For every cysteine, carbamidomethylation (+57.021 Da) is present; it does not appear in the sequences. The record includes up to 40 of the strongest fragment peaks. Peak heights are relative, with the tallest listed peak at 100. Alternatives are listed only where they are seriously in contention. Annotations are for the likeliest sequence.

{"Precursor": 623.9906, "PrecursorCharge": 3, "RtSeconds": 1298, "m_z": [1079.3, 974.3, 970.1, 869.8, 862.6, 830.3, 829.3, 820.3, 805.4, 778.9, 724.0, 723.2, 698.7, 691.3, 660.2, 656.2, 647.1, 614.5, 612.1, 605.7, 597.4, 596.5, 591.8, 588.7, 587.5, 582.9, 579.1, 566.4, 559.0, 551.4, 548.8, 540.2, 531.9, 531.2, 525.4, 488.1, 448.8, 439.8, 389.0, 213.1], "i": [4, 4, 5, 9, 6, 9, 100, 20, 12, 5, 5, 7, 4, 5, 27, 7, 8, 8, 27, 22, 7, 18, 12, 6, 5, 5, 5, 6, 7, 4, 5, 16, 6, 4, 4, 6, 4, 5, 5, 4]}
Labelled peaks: y4 389.0; y5 +V 488.1; y6 +A 559.0; y7 +T 660.2; y11 974.3; y15++ 698.7; y16++ +C 778.9; y17++ +T 829.3; b2 +IV 213.1; b12++ 605.7; b13++ +T 656.2; b16++ +AVQ 805.4; b18++ +GG 862.6; y17-H2O++ 820.3; y18-H2O++ 869.8; b11-H2O 1079.3; b11-H2O++ 540.2; b12-H2O++ 596.5
Peptide: IVTCHIGN[+0.9840]GGSITAVQGGK - 85%
Modifications: deamidation on N8; Chemical formula: C78H132N24O27S; Bond coverage: 10 of 18; Protein's organism: Trichococcus patagoniensis; Observed mass: 1868.950 Da; Residues whose order the peaks leave open: I1-V2, H5-N8, G9-I12

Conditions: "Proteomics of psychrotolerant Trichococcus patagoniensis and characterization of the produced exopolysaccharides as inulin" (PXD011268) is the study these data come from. The sample was obtained from Trichococcus patagoniensis. Conditions of this sample: strain: DSM 18806T; material: cells; treatment: growth at 0 °C; extract: French press lysate, in-gel tryptic digest; fraction: gel slice c. Peptides were generated by digestion with trypsin. MS2 spectra: CID, acquired on LTQ Orbitrap. MS2 resolution: low (0.5 m/z tolerance).